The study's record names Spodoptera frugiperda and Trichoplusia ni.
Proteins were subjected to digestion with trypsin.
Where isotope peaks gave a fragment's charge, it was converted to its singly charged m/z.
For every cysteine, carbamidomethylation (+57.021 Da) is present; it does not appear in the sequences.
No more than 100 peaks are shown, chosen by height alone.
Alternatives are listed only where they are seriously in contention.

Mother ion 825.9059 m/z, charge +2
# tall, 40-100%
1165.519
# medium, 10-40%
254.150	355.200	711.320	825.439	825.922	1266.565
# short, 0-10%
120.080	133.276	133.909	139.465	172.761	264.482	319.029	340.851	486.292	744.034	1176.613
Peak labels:
711.320 → y5
1165.519 → y9
1266.565 → y10 +T
486.292 → b5
254.150 → b3-H2O
120.080 → imm. F
Possible sequences: {"ASLLTPEEVFCEQK": 0.60}